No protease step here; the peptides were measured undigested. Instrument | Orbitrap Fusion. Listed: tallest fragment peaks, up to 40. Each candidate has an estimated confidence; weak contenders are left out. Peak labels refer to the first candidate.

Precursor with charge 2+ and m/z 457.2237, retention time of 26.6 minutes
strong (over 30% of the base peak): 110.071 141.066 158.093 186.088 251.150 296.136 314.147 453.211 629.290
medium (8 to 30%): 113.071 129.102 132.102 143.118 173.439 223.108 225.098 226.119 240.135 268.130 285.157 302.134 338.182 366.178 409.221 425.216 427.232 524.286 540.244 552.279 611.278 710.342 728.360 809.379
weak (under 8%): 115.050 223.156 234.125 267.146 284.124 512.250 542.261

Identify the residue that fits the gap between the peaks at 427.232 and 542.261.
Between the peaks lies a gap of 115.029, matching aspartate (D), for which the residue mass is 115.027.

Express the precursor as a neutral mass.
Mass (neutral) 912.433 Da, computed as (m/z − 1.00728) × 2.

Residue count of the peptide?
Residues: 9.

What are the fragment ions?
imm(H) (110.07), a2 (158.09), b2 (186.09), int(LH-28) (223.16), int(HS) (225.10), int(LH) (251.15), b3-18 (267.15), b3-17 (268.13), int(VSD-18) (284.12), b3 (285.16), y3-18 (296.14), int(VSD) (302.13), y3 (314.15), int(LHS) (338.18), int(DLH) (366.18), y4-18 (409.22), y4 (427.23), int(SDLH) (453.21), y5 (542.26), y6-18 (611.28), y6 (629.29), y7-18 (710.34), y7 (728.36)

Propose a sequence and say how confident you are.
NAVSDLHSA
Probability: 99%

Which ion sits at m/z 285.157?
m/z 285.157: b3, the first 3 residues (NAV), charge 1+.